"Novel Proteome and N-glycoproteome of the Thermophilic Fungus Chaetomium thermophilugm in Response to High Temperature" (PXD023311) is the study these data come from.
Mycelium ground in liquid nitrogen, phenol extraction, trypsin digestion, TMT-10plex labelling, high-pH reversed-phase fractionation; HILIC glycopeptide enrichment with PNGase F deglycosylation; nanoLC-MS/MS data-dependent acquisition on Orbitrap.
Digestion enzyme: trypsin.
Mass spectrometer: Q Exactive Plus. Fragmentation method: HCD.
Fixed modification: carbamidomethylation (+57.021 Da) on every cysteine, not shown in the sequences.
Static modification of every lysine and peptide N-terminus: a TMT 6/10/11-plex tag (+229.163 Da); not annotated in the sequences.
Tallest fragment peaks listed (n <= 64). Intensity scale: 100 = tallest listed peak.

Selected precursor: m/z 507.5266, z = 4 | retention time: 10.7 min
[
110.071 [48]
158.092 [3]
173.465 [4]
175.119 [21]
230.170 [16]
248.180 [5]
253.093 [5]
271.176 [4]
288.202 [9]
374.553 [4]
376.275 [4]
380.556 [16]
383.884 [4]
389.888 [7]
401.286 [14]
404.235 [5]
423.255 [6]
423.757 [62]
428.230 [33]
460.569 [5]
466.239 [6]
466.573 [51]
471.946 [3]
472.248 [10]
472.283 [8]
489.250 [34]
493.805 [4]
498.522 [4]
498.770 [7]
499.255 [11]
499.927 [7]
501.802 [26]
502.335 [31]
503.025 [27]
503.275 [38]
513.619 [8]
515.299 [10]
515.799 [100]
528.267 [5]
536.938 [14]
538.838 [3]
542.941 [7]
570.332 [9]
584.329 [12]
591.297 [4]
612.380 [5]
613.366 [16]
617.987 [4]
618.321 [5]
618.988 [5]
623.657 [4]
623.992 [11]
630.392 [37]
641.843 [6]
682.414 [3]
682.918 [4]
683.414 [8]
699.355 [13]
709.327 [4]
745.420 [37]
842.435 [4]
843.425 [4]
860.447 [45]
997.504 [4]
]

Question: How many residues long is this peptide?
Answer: 14 residues.

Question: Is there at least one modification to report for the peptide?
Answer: None.

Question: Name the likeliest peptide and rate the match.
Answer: SGDKPSHDDQTLLR
Probability: 99%
Could also be: none

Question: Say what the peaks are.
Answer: 110.071 imm(H), 158.092 y1-NH3, 175.119 y1, 230.170 whole tag, 253.093 internal HD, 271.176 y2-NH3, 288.202 y2, 389.888 b7+++, 401.286 y3, 423.757 b4++, 428.230 b8+++, 466.573 b9+++, 472.283 b5++, 489.250 b3, 499.255 y8++, 502.335 y4, 503.025 prec-H2O++++, 503.275 prec-NH3++++, 513.619 y11+++, 515.799 b6++, 542.941 b11+++, 584.329 b7++, 591.297 y10++, 612.380 y5-H2O, 613.366 y5-NH3, 630.392 y5, 641.843 b8++, 699.355 b9++, 745.420 y6, 842.435 y7-H2O, 843.425 y7-NH3, 860.447 y7, 997.504 y8

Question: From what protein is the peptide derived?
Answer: CRAL-TRIO domain-containing protein (CTHT_0037480, G0S7Y8, Chaetomium thermophilum), residues 50 to 63.

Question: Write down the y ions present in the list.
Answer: y1, y2, y3, y4, y5, y6, y7, y8, y10 and y11.

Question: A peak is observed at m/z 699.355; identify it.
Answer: m/z 699.355 is due to b9++, that is, the first 9 residues (SGDKPSHDD), charge 2+.

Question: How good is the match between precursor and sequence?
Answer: The calculated m/z equals 507.5285; accordingly, the error equals -3.8 ppm.